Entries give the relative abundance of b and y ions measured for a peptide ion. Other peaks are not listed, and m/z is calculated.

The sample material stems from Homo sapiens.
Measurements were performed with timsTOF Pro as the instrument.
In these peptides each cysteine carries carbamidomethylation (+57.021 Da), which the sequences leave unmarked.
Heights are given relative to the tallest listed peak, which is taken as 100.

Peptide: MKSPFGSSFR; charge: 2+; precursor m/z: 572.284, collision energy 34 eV
322.187	65	y2
347.175	90	b3
553.273	96	y5
700.341	68	y6
797.394	100	y7
884.426	61	y8
1012.521	57	y9

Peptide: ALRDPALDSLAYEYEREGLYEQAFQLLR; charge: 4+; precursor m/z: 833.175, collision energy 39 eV
312.677	5	b6^2
401.287	55	y3
426.732	73	b8^2
438.259	52	y7^2
456.257	52	b4
470.248	67	b9^2
526.790	100	b10^2
562.309	51	b11^2
624.346	45	b6
643.841	29	b12^2
676.414	45	y5
708.362	53	b13^2
737.430	54	b7
747.451	53	y6
852.457	74	b8
875.510	48	y7
932.465	51	b16^2
939.489	46	b9
957.989	14	y15^2
996.987	41	b17^2
1004.552	47	y8
1022.510	33	y16^2
1052.573	90	b10
1082.039	55	b19^2
1104.042	37	y17^2
1123.611	42	b11
1139.561	29	y18^2
1239.619	32	y20^2
1297.132	5	y21^2

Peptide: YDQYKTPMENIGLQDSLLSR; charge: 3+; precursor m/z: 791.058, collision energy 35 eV
279.098	22	b2
375.235	22	y3
407.156	20	b3
409.722	17	y7^2
488.319	16	y4
551.317	4	y10^2
570.219	25	b4
575.351	17	y5
578.753	40	b9^2
635.774	17	b10^2
690.378	42	y6
692.316	28	b11^2
698.314	34	b5
720.827	28	b12^2
777.369	23	b13^2
799.362	29	b6
818.437	27	y7
901.477	27	y16^2
931.521	20	y8
942.428	23	b16^2
983.009	24	y17^2
988.542	100	y9
1047.038	17	y18^2
1156.498	25	b9
1270.541	12	b10
1344.712	15	y12

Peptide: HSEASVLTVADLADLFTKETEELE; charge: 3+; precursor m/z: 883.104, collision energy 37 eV
390.187	78	y3
413.209	93	b8^2
462.743	67	b9^2
498.261	100	b10^2
512.210	29	b5
555.775	69	b11^2
611.278	38	b6
612.317	53	b12^2
647.836	60	b13^2
705.349	67	b14^2
724.362	56	b7
749.320	23	y6
825.410	31	b8
835.425	60	b16^2
877.415	45	y7
924.479	49	b9
949.997	53	b18^2
978.463	20	y8
1014.518	54	b19^2
1065.042	31	b20^2
1110.543	65	b11
1125.531	44	y9
1129.563	53	b21^2
1194.084	39	b22^2
1238.615	25	y10
1250.626	49	b23^2
1353.642	41	y11

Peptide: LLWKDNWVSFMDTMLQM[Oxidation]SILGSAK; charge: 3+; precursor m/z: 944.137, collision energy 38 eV
305.182	40	y3
362.203	82	y4
475.287	57	y5
475.752	87	y9^2
532.294	59	y10^2
541.350	59	b4
571.803	84	b9^2
648.339	87	y12^2
675.404	62	y7
705.852	61	y13^2
768.371	53	b12^2
771.372	69	y14^2
818.895	63	b13^2
822.439	59	y8
884.415	86	b14^2
940.957	100	b15^2
950.498	45	y9
956.499	38	b7
1004.987	36	b16^2
1030.996	7	y18^2
1055.567	59	b8
1063.582	7	y10
1078.504	39	b17^2
1142.599	52	b9
1178.562	56	b19^2
1194.622	52	y11
1420.708	7	b11

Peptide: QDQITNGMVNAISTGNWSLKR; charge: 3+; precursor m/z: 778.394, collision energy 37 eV
372.151	53	b3
485.235	48	b4
524.780	100	y9^2
586.283	81	b5
673.862	95	y12^2
689.409	69	y5
723.397	57	y13^2
860.474	74	y7
874.449	91	y16^2
888.388	23	b8
924.973	70	y17^2
981.515	69	y18^2
1045.544	40	y19^2
1048.553	45	y9
1101.499	74	b10
1103.058	84	y20^2
1161.637	17	y10
1346.718	74	y12

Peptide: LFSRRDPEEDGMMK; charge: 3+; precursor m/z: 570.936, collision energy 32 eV
278.153	41	y2
388.214	49	b6^2
409.194	28	y3
466.215	39	y4
565.783	37	b9^2
581.242	25	y5
623.297	72	b10^2
651.807	100	b11^2
710.285	17	y6
717.328	44	b12^2
775.421	29	b6
782.848	35	b13^2
936.380	37	y8

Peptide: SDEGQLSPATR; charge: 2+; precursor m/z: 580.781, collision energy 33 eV
332.109	95	b3
444.257	59	y4
531.289	13	y5
630.273	84	b6
644.373	100	y6
717.305	59	b7
772.431	86	y7
829.453	83	y8
958.495	70	y9

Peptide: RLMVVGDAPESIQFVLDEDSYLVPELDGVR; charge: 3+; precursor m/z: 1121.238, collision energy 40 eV
331.209	25	y3
393.211	40	y7^2
500.301	35	b4
559.320	27	y5
599.370	8	b5
656.391	9	b6
681.849	34	y12^2
688.362	19	y6
746.370	24	y13^2
771.418	14	b7
772.401	29	b14^2
785.415	100	y7
821.935	16	b15^2
842.455	16	b8
884.484	27	y8
909.960	33	y16^2
935.990	17	b17^2
997.568	10	y9
1000.512	45	b18^2
1058.025	28	b19^2
1101.541	23	b20^2
1147.581	41	y20^2
1239.615	13	b22^2
1260.629	40	y22^2
1268.667	31	b12
1289.149	28	b23^2
1396.725	10	b13
1606.760	6	y14